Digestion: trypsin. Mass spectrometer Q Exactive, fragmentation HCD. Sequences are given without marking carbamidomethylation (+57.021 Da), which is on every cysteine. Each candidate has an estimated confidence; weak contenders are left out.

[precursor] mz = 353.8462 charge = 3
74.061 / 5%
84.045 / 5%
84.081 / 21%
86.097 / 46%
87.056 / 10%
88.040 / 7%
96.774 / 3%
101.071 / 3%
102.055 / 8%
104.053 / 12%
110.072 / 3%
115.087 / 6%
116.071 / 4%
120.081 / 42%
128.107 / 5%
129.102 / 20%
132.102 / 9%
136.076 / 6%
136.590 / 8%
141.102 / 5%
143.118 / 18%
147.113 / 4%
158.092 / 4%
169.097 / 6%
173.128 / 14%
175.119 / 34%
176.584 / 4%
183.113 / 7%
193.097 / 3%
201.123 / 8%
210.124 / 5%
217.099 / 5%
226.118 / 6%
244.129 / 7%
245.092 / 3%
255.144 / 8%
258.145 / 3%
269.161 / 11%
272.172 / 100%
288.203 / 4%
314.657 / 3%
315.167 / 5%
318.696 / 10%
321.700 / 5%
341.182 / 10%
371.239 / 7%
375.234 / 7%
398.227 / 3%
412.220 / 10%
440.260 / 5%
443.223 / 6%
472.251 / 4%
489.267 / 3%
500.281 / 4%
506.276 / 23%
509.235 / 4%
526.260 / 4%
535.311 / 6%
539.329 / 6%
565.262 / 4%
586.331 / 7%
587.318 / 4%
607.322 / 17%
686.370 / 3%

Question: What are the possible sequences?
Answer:
1. KDPANFDPR - 0.99

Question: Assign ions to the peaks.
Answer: 175.12 -> y1, 272.17 -> y2, 136.59 -> y2(2+), 244.13 -> b2, 341.18 -> b3, 412.22 -> b4, 526.26 -> b5, 158.09 -> y1-NH3, 255.14 -> y2-NH3, 226.12 -> b2-H2O, 509.24 -> b5-NH3, 84.08 -> imm K-NH3, 87.06 -> imm N, 88.04 -> imm D, 120.08 -> imm F

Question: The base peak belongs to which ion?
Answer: Assignment for m/z 272.172: y2, i.e. the last 2 residues (PR), charge 1+.

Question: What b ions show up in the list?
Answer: b2, b3, b4 and b5.

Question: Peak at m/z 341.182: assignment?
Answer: What appears at m/z 341.182 is b3, namely the first 3 residues (KDP), charge 1+.